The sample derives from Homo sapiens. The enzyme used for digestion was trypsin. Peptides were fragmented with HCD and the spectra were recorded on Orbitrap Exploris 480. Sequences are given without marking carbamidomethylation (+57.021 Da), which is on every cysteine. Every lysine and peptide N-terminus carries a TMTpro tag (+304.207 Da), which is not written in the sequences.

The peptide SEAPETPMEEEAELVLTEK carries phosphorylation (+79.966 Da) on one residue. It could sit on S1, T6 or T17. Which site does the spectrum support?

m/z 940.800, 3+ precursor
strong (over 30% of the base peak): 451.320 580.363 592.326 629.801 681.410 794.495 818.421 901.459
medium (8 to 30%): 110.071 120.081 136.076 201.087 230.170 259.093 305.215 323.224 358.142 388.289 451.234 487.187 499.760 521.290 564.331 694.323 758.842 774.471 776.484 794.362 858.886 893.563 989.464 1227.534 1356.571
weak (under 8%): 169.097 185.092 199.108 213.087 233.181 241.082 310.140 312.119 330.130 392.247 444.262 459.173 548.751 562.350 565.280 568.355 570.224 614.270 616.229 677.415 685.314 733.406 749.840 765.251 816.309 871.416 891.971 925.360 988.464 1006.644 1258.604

T6 is the modified position, so the peptide reads SEAPET(+79.97)PMEEEAELVLTEK. The observation of b2+ at 521.290, b3+ at 592.326 and b5+ at 818.421 is consistent with T6 and inconsistent with S1. Evidence: y3+ at 681.410, y4+ at 794.495 and y5+ at 893.563. Fits T6. Does not fit T17.

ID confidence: 99%
Marked peaks: 451.320 is y1+ +K, 580.363 is y2+ +E, 681.410 is y3+ +T, 794.495 is y4+ +L, 893.563 is y5+ +V, 1006.644 is y6+ +L, 392.247 is b1+ +S, 521.290 is b2+ +E, 592.326 is b3+ +A, 818.421 is b5+ +PE, 1227.534 is b8+ +T(+79.97)PM, 1356.571 is b9+ +E, 562.350 is y2-H2O+, 776.484 is y4-H2O+, 901.459 is b6-H3PO4+, 1258.604 is b9-H3PO4+, 564.331 is a3+, 169.097 is int AP, 201.087 is int EA, 241.082 is int EE-H2O, 259.093 is int EE, 312.119 is int EEA-H2O, 330.130 is int EEA, 358.142 is int PME, 459.173 is int EEEA, 487.187 is int PMEE, 616.229 is int PMEEE, 765.251 is int PET(+79.97)PME, 305.215 is cleaved tag